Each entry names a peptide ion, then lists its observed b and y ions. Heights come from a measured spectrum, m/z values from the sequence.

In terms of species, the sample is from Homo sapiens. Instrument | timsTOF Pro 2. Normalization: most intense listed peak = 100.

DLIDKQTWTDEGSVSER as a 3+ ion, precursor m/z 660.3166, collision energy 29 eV
229.118	16% b2
304.162	36% y2
342.202	97% b3
391.194	77% y3
457.229	36% b4
490.220	58% y9^2+
490.262	78% y4
500.759	100% b8^2+
551.282	97% b9^2+
577.294	27% y5
583.260	48% y10^2+
585.324	38% b5
634.315	64% y6
673.317	53% b11^2+
761.860	33% y13^2+
763.358	66% y7
814.430	61% b7
819.374	34% y14^2+
878.385	20% y8
979.433	17% y9
1000.510	34% b8
1165.512	38% y10
1216.584	17% b10
1394.618	17% y12

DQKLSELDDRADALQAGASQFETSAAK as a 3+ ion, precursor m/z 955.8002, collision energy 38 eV
477.267	64% y5
484.738	52% y9^2+
485.272	34% b4
600.796	79% b10^2+
606.309	30% y6
636.315	14% b11^2+
701.346	34% b6
704.857	100% y14^2+
729.347	92% b13^2+
753.378	32% y7
833.408	64% y17^2+
849.918	99% b15^2+
885.437	59% b16^2+
929.457	15% b8
949.466	38% b18^2+
968.972	14% y19^2+
1039.505	14% y10
1057.011	73% b20^2+
1096.527	36% y11
1147.548	15% y22^2+
1167.564	30% y12
1191.064	60% y23^2+
1195.067	34% b22^2+
1200.585	99% b10
1245.591	58% b23^2+
1247.606	33% y24^2+
1311.654	64% y25^2+
1360.144	42% b26^2+
1570.771	14% b14

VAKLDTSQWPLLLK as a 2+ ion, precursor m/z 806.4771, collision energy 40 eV
260.197	22% y2
299.208	28% b3
373.281	6% y3
412.292	48% b4
486.365	11% y4
527.319	24% b5
583.418	100% y5
628.366	28% b6
715.398	23% b7
769.497	38% y6
843.457	13% b8
897.556	12% y7
984.588	11% y8
1029.536	12% b9
1085.635	23% y9
1200.662	18% y10
1239.673	26% b11
1313.746	35% y11
1441.841	5% y12

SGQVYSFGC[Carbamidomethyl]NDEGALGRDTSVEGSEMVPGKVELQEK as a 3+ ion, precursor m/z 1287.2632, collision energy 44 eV
930.525	23% y8
1027.578	79% y9
1126.647	100% y10
1323.158	92% y25^2+
1367.571	43% b26^2+

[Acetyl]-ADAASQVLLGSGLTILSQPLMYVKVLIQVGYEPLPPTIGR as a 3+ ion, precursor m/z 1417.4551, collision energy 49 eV
586.247	43% b6
640.378	100% y6
685.315	62% b7
798.399	20% b8
911.483	69% b9
940.554	98% y17^2+
968.505	16% b10
1055.537	43% b11
1199.642	56% y11
1406.296	21% y25^2+
1426.769	38% y13

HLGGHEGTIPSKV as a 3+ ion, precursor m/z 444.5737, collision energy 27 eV
251.630	44% b5^2+
316.151	63% b6^2+
333.213	68% y3
344.662	68% b7^2+
351.213	100% y7^2+
395.186	92% b8^2+
430.266	82% y4
502.252	74% b5
631.295	39% b6
789.364	39% b8
902.448	35% b9

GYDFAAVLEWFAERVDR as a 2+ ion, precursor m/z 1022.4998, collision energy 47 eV
336.119	17% b3
545.315	17% y4
554.225	93% b5
625.262	100% b6
674.358	17% y5
724.330	19% b7
1078.543	66% y8
1499.684	17% b13

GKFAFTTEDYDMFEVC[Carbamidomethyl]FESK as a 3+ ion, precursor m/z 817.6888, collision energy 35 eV
234.145	67% y2
363.187	43% y3
385.181	72% y6^2+
404.229	40% b4
449.702	69% y7^2+
499.235	26% b9^2+
510.256	66% y4
523.237	26% y8^2+
551.298	56% b5
638.280	31% b11^2+
652.345	51% b6
670.286	100% y5
703.800	41% b12^2+
753.393	42% b7
769.355	70% y6
882.436	25% b8
898.398	11% y7
997.463	11% b9
1045.466	40% y8
1160.526	40% b10
1176.506	50% y9
1275.553	12% b11
1291.533	43% y10
1406.593	45% b12

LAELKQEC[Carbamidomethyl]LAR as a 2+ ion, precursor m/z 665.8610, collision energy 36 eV
314.171	55% b3
359.240	77% y3
427.255	87% b4
519.271	25% y4
648.313	60% y5
683.409	24% b6
776.372	100% y6
904.467	67% y7
972.482	36% b8
1017.551	29% y8
1146.594	65% y9
1217.631	43% y10

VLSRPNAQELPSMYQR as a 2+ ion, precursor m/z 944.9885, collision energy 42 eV
456.293	100% b4
466.241	42% y3
667.389	17% b6
781.366	17% y6
894.450	64% y7
1433.684	32% y12

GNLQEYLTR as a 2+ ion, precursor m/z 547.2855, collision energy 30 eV
285.156	44% b3
389.251	32% y3
542.257	47% b5
552.314	87% y4
681.357	100% y5
705.320	12% b6
809.415	38% y6
922.499	21% y7

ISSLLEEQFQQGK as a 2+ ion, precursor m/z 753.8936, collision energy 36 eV
288.155	37% b3
332.193	58% y3
401.239	50% b4
460.251	42% y4
514.324	20% b5
607.320	59% y5
643.366	25% b6
735.378	55% y6
772.409	23% b7
864.421	48% y7
900.467	6% b8
993.464	100% y8
1047.536	21% b9
1106.548	52% y9
1219.632	11% y10
1303.653	20% b11
1306.664	37% y11
1360.674	7% b12
1393.696	25% y12

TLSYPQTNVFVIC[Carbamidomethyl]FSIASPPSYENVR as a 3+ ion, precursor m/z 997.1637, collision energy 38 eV
465.234	75% b4
481.241	87% y8^2+
524.757	45% y9^2+
680.336	17% y5
767.368	18% y6
791.393	40% b7
864.421	17% y7
870.425	85% y15^2+
961.474	100% y8
993.493	20% y17^2+
1004.505	43% b9
1048.506	98% y9
1119.543	42% y10
1150.573	17% y20^2+
1250.642	58% b11
1263.128	40% y22^2+
1319.659	92% y12
1363.726	67% b12
1466.727	33% y13

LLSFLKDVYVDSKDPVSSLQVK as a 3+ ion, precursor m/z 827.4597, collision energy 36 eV
227.175	37% b2
374.240	100% y3
429.258	76% y8^2+
458.779	14% b8^2+
461.276	58% b4
486.772	39% y9^2+
550.819	20% y10^2+
574.356	35% y5
574.360	20% b5
589.845	76% b10^2+
594.335	97% y11^2+
647.358	44% b11^2+
651.849	34% y12^2+
661.388	77% y6
702.455	14% b6
754.922	44% b13^2+
812.435	76% b14^2+
817.482	31% b7
832.449	76% y15^2+
857.509	79% y8
889.962	94% y16^2+
916.550	73% b8
972.536	15% y9
1010.552	79% y18^2+
1079.614	49% b9
1118.099	55% b20^2+
1127.602	17% y20^2+
1167.633	80% b21^2+
1178.682	15% b10
1187.663	38% y11
1293.709	18% b11
1302.690	14% y12
1380.741	68% b12
1508.836	14% b13
1564.822	17% y14